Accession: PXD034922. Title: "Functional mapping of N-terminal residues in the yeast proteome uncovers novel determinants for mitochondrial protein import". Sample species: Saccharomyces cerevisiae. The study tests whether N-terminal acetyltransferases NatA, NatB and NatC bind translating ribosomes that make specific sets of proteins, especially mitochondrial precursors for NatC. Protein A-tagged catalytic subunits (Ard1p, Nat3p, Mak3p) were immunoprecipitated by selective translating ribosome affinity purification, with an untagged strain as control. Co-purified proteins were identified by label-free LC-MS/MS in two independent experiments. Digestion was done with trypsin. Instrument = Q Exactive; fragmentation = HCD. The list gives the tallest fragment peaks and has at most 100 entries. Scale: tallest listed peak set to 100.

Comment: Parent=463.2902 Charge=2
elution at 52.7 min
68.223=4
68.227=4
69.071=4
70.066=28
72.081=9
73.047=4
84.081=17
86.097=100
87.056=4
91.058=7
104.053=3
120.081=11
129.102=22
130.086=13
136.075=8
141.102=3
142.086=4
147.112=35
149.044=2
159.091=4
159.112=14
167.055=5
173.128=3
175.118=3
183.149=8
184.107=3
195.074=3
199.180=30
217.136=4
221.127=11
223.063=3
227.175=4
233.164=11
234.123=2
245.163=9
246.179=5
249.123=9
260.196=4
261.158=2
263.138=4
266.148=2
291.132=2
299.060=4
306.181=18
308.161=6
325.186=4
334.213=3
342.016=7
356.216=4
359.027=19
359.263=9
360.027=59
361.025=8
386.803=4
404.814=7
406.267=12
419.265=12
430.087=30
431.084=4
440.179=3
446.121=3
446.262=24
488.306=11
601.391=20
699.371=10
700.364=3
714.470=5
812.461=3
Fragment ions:
ion	m/z
y1	147.112
y2	246.179
y3	359.263
y4	488.306
y5	601.391
y6	714.470
y7 2+	406.267
b3	325.186
y1-H2O	129.102
y1-NH3	130.086
b2-NH3	195.074
b3-NH3	308.161
a1	87.056
a2	184.107
int LLE	356.216
immonium P	70.066
immonium V	72.081
immonium K-NH3	84.081
immonium L/I	86.097
Interpretation: NPLLELVK
Match confidence: secure, 99%
Modified residues: none
Molecular formula: C43H76N10O12
Calculated monoisotopic mass: 924.5644 Da
Explained intensity: 43%
Bond coverage: 7 of 7
From protein: DNA polymerase epsilon catalytic subunit A (POL2, P21951)
Residues: 2049-2056
Observed mass: 924.566 Da
Residues whose order the peaks leave open: none